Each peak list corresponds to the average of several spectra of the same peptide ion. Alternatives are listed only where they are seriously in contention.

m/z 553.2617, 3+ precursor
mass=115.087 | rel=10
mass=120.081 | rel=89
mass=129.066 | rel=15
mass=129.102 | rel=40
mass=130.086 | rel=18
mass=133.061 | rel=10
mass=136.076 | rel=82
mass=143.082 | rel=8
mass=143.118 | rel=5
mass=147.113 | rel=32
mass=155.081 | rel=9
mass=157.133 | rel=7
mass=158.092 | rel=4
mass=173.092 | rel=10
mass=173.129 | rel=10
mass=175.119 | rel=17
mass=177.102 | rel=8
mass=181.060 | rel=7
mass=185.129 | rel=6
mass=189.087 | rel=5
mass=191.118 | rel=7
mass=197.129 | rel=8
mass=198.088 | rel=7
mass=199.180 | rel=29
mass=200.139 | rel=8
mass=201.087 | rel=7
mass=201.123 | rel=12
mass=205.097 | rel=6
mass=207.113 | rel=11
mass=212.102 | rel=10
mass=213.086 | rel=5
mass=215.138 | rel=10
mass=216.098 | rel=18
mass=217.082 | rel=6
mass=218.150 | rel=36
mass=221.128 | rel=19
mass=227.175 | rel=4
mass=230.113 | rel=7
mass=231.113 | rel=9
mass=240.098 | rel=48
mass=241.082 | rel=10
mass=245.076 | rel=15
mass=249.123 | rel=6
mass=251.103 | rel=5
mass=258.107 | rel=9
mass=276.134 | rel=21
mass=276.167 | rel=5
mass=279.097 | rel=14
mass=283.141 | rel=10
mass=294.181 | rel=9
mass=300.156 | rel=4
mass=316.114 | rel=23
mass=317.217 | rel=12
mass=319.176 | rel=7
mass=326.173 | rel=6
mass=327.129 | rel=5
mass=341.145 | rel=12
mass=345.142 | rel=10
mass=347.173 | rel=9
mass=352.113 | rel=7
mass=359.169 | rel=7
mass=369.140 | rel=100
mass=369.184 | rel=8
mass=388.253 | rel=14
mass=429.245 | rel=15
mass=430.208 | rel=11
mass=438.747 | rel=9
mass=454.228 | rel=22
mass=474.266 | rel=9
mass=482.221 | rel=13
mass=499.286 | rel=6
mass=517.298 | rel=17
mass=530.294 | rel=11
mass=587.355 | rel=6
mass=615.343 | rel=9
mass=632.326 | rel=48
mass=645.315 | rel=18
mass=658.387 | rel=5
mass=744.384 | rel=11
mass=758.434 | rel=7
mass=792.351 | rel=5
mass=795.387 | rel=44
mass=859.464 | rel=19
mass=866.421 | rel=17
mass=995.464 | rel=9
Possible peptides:
1. AGFATSQEAYDEAVAK | 99%
PTMs: none | Elemental formula: C72H108N18O27 | Calculated monoisotopic mass: 1656.7631 Da | Backbone bonds with an ion: 12 of 15 | Source protein: Glutathionyl-hydroquinone reductase YqjG (yqjG, P42620) | Species: Escherichia coli | Order not fixed by the main ion series: A1-G2, T5-Q7
Peak annotations: imm. F = 120.081, b2 = 129.066, y1-H2O = 129.102, y1-NH3 = 130.086, imm. Y = 136.076, y1 = 147.113, y2-H2O = 200.139, y2-NH3 = 201.123, y2 = 218.150, b3 = 276.134, EAV internal = 300.156, DEA internal = 316.114, y3 = 317.217, a4 = 319.176, SQE-H2O internal = 327.129, SQE internal = 345.142, b4 = 347.173, y4 = 388.253, b5-H2O = 430.208, y5-H2O = 499.286, y5 = 517.298, y6 = 632.326, b8 = 792.351, y7 = 795.387, y8 = 866.421, y9 = 995.464

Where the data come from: The origin of the sample is Escherichia coli. Fragment ions were generated by HCD.